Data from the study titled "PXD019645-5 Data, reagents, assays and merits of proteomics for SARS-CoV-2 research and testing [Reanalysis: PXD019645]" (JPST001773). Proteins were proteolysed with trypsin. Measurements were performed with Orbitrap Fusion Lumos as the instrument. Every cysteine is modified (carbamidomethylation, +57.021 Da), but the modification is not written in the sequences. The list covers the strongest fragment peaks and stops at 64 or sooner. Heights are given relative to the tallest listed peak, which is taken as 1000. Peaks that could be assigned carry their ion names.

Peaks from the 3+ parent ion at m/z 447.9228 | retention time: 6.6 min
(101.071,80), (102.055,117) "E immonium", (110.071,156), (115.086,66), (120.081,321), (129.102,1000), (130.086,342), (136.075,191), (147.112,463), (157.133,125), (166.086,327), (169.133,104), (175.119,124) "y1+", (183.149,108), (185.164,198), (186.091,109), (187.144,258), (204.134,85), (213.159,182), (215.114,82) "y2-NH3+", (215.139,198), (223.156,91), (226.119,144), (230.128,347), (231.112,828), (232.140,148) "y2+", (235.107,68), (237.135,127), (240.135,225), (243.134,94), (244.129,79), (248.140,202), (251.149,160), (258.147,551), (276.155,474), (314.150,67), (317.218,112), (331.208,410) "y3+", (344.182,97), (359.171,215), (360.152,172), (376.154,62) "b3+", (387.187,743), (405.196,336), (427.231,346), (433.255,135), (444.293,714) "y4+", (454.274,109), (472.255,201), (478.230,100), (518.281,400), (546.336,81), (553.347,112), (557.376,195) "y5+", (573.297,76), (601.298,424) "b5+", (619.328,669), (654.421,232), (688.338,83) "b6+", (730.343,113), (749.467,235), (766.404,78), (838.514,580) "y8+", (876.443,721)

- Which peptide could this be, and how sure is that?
  VM(+15.99)EKPSPLLVGR
How sure: 99%